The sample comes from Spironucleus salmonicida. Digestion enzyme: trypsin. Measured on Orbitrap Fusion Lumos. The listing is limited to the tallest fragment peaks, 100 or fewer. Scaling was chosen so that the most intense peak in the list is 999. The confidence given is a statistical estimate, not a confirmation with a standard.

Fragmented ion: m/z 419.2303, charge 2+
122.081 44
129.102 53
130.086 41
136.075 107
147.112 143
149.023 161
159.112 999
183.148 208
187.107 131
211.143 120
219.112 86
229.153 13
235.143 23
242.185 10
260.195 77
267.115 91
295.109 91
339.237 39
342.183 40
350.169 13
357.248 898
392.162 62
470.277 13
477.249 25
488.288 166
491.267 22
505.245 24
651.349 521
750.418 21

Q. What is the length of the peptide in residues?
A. 7 residues.

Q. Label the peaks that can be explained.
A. 147.112 -> y1 +K; 260.195 -> y2 +I; 357.248 -> y3 +P; 488.288 -> y4 +M; 651.349 -> y5 +Y; 750.418 -> y6 +V; 187.107 -> b2 +SV; 350.169 -> b3 +Y; 129.102 -> y1-H2O; 130.086 -> y1-NH3; 242.185 -> y2-H2O; 339.237 -> y3-H2O; 470.277 -> y4-H2O; 159.112 -> a2; 183.148 -> int(PI-CO); 211.143 -> int(PI); 267.115 -> int(YM-CO); 295.109 -> int(YM); 342.183 -> int(MPI); 392.162 -> int(YMP); 505.245 -> int(YMPI); 136.075 -> imm(Y)

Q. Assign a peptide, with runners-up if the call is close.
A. SVYMPIK
Reliability: 95%